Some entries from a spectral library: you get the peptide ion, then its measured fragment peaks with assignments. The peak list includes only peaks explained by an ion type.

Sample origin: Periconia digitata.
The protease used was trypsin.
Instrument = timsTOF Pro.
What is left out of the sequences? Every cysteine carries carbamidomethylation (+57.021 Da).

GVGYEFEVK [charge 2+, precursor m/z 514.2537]
[871.413, 100%] = y7
[651.327, 22%] = y5
[505.226, 20%] = int. EFEV
[814.392, 14%] = y6
[522.287, 7%] = y4
[633.320, 3%] = y5-H2O
[635.276, 2%] = b6-H2O
[797.363, 2%] = y6-NH3
[764.317, 2%] = b7-H2O
Confidence in the match: confident

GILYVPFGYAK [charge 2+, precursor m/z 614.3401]
[682.351, 100%] = y6
[944.487, 51%] = y8
[781.427, 30%] = y7
[1057.566, 16%] = y9
[438.229, 5%] = y4
[447.263, 5%] = b4
[764.411, 4%] = y7-NH3
[546.320, 2%] = b5
Confidence in the match: confident